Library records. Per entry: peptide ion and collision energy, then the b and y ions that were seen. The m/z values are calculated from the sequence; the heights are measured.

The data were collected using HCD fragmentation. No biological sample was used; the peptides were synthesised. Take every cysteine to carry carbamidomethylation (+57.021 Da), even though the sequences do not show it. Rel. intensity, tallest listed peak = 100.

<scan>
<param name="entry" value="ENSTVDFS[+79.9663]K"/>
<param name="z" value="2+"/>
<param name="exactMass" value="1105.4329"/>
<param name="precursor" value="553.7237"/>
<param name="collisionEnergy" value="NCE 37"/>
<peak_mz>147.113 244.093 314.111 576.207 675.275</peak_mz>
<y>100 56 51 64 38</y>
<annotation>"y1" "b2" "y2" "y4" "y5"</annotation>
</scan>

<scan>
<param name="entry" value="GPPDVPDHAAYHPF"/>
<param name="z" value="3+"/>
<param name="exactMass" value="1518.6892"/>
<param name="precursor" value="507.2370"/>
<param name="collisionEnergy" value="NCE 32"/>
<peak_mz>155.081 252.134 263.139 367.161 400.198 408.188 421.701 443.706 466.230 479.225 527.741 560.757 563.261 577.275 629.286 634.298 634.788 678.309 683.315 705.336 842.394 957.442 1054.474 1120.506 1153.542</peak_mz>
<y>20 1 100 10 6 8 7 5 10 9 17 3 3 12 4 6 2 6 9 9 4 4 14 6 1</y>
<annotation>"b2" "b3" "y2" "b4" "y3" "b8^2" "y7^2" "b9^2" "b5" "b10^2" "y9^2" "b11^2" "y4" "y10^2" "b12^2" "y5" "y11^2" "b7" "y12^2" "y6" "y7" "b10" "y9" "b11" "y10"</annotation>
</scan>

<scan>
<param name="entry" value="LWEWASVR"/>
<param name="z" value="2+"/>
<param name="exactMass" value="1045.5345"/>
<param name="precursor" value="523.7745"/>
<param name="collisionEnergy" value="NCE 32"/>
<peak_mz>175.119 274.187 300.171 361.219 429.213 432.257 618.336 747.378 933.458</peak_mz>
<y>11 2 19 8 3 17 46 100 18</y>
<annotation>"y1" "y2" "b2" "y3" "b3" "y4" "y5" "y6" "y7"</annotation>
</scan>

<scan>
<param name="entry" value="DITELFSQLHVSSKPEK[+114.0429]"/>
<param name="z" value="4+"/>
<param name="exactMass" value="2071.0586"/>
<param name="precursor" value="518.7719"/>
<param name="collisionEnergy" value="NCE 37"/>
<peak_mz>229.118 244.129 261.156 330.166 390.198 487.251 513.272 569.814 572.293 615.346 633.844 677.360 702.378 750.894 789.410 807.436 888.479 1025.537 1138.621 1353.712</peak_mz>
<y>48 3 45 11 6 100 22 8 4 10 5 43 6 36 52 17 34 35 9 4</y>
<annotation>"b2" "y3^2" "y1" "b3" "y2" "y3" "y8^2" "y9^2" "b5" "y4" "y10^2" "y11^2" "y5" "y12^2" "y6" "y13^2" "y7" "y8" "y9" "y11"</annotation>
</scan>

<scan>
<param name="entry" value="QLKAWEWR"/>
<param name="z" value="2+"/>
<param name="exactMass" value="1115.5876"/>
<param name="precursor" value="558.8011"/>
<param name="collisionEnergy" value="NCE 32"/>
<peak_mz>175.119 242.150 361.198 370.245 438.230 441.282 490.241 494.772 676.320 747.357 756.404 875.452 988.536</peak_mz>
<y>17 8 60 1 24 3 22 5 62 100 2 79 5</y>
<annotation>"y1" "b2" "y2" "b3" "y6^2" "b4" "y3" "y7^2" "y4" "y5" "b6" "y6" "y7"</annotation>
</scan>

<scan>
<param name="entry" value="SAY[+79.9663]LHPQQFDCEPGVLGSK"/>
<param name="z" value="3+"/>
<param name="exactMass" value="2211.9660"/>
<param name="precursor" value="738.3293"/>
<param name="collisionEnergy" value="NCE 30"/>
<peak_mz>147.113 159.076 291.166 329.200 402.106 404.250 503.213 560.340 634.261 652.249 657.393 781.369 786.436 877.360 946.466 1005.419 1027.956 1061.493 1208.562</peak_mz>
<y>22 25 22 8 10 26 17 8 9 27 100 9 10 8 16 20 23 31 6</y>
<annotation>"y1" "b2" "y3" "y7^2" "b3" "y4" "b8^2" "y6" "b10^2" "b5" "y7" "y14^2" "y8" "b7" "y9" "b8" "y17^2" "y10" "y11"</annotation>
</scan>

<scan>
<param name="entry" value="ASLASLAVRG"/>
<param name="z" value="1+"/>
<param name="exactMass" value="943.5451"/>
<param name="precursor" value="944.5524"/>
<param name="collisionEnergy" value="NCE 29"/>
<peak_mz>272.160 343.198 402.246 430.230 515.330 543.314 614.351 786.483 869.520</peak_mz>
<y>30 100 26 18 20 32 39 17 87</y>
<annotation>"b3" "b4" "y4" "b5" "y5" "b6" "b7" "y8" "b9"</annotation>
</scan>

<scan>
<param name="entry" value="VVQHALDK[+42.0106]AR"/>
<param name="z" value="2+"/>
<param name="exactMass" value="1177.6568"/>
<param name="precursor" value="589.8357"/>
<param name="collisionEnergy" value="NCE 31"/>
<peak_mz>175.119 199.144 246.156 327.203 416.262 426.738 464.262 490.767 531.289 535.299 540.301 644.373 648.383 715.410 763.410 852.469 980.527</peak_mz>
<y>10 19 2 12 28 74 10 30 26 18 29 50 3 100 3 84 30</y>
<annotation>"y1" "b2" "y2" "b3" "y3" "y7^2" "b4" "y8^2" "y4" "b5" "y9^2" "y5" "b6" "y6" "b7" "y7" "y8"</annotation>
</scan>

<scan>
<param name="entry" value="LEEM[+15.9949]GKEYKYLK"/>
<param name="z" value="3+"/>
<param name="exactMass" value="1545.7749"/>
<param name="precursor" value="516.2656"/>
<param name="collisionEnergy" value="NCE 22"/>
<peak_mz>147.113 243.134 357.713 372.177 417.189 422.234 423.260 514.792 551.355 588.310 652.831 700.842 714.419 717.353 833.371 843.461</peak_mz>
<y>4 31 13 2 2 1 2 4 1 8 100 6 2 59 5 2</y>
<annotation>"y1" "b2" "y5^2" "b3" "b7^2" "y6^2" "y3" "y8^2" "y4" "y9^2" "y10^2" "b11^2" "y5" "y11^2" "b7" "y6"</annotation>
</scan>

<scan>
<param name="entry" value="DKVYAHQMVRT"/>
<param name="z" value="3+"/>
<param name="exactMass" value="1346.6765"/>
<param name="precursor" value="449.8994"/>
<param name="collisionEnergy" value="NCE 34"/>
<peak_mz>120.066 244.129 276.167 317.671 343.198 357.682 375.235 386.200 421.719 503.250 506.276 552.785 577.298 616.832 634.334 714.357 771.393 842.430 1005.493</peak_mz>
<y>3 26 16 2 14 7 18 100 44 48 39 43 5 1 46 3 13 15 3</y>
<annotation>"y1" "b2" "y2" "y5^2" "b3" "b6^2" "y3" "y6^2" "y7^2" "y8^2" "y4" "y9^2" "b5" "y10^2" "y5" "b6" "y6" "y7" "y8"</annotation>
</scan>

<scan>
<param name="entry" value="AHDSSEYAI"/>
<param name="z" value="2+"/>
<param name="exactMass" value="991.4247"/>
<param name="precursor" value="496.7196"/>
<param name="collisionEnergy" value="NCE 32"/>
<peak_mz>132.102 203.139 209.103 324.130 411.162 498.194 627.237 790.300 861.337</peak_mz>
<y>100 44 31 23 12 12 98 85 33</y>
<annotation>"y1" "y2" "b2" "b3" "b4" "b5" "b6" "b7" "b8"</annotation>
</scan>

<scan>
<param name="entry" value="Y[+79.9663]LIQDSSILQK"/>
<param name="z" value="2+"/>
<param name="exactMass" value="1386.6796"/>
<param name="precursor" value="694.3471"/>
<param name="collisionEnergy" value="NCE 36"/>
<peak_mz>147.113 275.171 357.121 388.255 459.748 470.205 501.340 588.372 598.264 675.404 790.430 918.489 1031.573 1144.657</peak_mz>
<y>22 34 100 72 2 15 14 16 1 39 71 57 29 1</y>
<annotation>"y1" "y2" "b2" "y3" "y8^2" "b3" "y4" "y5" "b4" "y6" "y7" "y8" "y9" "y10"</annotation>
</scan>